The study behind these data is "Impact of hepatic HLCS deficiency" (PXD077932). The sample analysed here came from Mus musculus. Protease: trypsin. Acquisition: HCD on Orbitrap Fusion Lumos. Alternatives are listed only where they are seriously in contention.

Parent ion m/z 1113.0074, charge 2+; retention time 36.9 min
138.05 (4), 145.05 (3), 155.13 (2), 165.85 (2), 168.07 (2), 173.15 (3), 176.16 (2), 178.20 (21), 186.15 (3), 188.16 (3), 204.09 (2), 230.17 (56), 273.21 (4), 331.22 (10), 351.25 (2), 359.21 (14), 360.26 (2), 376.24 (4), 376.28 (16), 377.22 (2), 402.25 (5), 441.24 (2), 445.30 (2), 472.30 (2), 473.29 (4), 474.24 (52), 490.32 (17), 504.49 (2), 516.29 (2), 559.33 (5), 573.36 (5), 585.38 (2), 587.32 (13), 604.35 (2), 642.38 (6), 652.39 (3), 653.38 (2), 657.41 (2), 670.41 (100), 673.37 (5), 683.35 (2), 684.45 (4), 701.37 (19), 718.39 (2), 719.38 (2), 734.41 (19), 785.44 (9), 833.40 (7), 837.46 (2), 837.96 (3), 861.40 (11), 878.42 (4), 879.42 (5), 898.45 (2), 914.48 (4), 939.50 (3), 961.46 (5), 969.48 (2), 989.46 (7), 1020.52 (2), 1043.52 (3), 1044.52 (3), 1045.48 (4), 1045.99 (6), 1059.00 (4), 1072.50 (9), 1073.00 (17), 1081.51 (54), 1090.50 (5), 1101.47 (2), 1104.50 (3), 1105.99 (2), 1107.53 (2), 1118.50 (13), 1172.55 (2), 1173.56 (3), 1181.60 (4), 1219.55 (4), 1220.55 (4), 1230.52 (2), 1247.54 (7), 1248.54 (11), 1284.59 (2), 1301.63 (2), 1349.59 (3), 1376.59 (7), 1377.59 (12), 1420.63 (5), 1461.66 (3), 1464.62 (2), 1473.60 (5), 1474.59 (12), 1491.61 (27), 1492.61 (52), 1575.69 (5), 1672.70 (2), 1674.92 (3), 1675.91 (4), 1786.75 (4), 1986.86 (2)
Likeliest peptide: (tmt)-EDLNC(cam)QEEEDPM(ox)NK(tmt), probability 99%
Monoisotopic mass: 2224.0030 Da
Error: -1.2 ppm
Matched intensity: 58%
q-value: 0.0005
Organism: Mus musculus
Residues the ladder does not order: P11-M12
Peak identities:
  376.28 y1
  490.32 y2
  734.41 y4
  1107.53 y7
  359.21 b1
  474.24 b2
  587.32 b3
  701.37 b4
  861.40 b5
  989.46 b6
  1118.50 b7
  1247.54 b8
  1376.59 b9
  1491.61 b10
  473.29 y2-17
  573.36 y3-64
  670.41 y4-64
  785.44 y5-64
  914.48 y6-64
  1043.52 y7-64
  1219.55 y8-17
  683.35 b4-18
  1101.47 b7-17
  1230.52 b8-17
  1473.60 b10-18
  1474.59 b10-17
  331.22 a1
  559.33 a3
  673.37 a4
  833.40 a5
  961.46 a6
  1090.50 a7
  1104.50 p-17^2+
  230.17 cleaved tag
  1044.52 y7-64 isotope
  1220.55 y8-17 isotope